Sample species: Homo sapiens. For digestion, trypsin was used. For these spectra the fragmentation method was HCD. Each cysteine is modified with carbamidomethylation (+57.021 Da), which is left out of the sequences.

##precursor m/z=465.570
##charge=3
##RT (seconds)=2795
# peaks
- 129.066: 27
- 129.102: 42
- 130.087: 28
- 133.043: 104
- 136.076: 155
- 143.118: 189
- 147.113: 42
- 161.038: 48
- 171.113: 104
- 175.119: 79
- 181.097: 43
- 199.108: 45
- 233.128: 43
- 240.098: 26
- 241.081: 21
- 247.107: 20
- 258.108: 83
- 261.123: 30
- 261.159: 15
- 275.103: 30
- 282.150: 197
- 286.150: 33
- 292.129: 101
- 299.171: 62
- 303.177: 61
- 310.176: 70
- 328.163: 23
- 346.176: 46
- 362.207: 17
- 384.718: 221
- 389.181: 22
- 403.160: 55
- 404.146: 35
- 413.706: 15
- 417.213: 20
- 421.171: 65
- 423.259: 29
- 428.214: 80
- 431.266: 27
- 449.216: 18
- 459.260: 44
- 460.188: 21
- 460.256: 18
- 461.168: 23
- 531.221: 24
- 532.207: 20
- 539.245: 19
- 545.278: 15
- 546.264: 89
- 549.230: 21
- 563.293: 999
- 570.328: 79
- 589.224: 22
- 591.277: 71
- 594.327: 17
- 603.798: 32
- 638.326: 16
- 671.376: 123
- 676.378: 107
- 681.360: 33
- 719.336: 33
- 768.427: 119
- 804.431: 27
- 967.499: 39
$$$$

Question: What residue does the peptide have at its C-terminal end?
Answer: The residue is arginine (R).

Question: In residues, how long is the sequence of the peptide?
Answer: 11 residues in total.

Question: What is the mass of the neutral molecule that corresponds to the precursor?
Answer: It is 1393.688 Da, since (m/z − 1.00728) × 3 gives that value.

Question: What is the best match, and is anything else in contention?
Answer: GLQEYQLPYQR (90%)

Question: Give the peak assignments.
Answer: 175.119 y_1 | 303.177 y_2 | 563.293 y_4 | 282.150 y_4 2+ | 676.378 y_5 | 804.431 y_6 | 967.499 y_7 | 171.113 b_2 | 299.171 b_3 | 428.214 b_4 | 591.277 b_5 | 719.336 b_6 | 286.150 y_2-NH3 | 449.216 y_3-NH3 | 546.264 y_4-NH3 | 603.798 y_9-H2O 2+ | 143.118 a_2 | 233.128 int PY-CO | 240.098 int QE-H2O | 258.108 int QE | 261.123 int PY | 292.129 int YQ | 389.181 int PYQ | 403.160 int QEY-H2O | 421.171 int QEY | 549.230 int QEYQ | 136.076 Imm-Y

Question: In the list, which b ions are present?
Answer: b2, b3, b4, b5 and b6.

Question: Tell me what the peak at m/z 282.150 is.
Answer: The ion observed at m/z 282.150 is y_4 2+. It represents the last 4 residues (PYQR), charge 2+.

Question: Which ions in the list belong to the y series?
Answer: y1, y2, y4, y5, y6 and y7.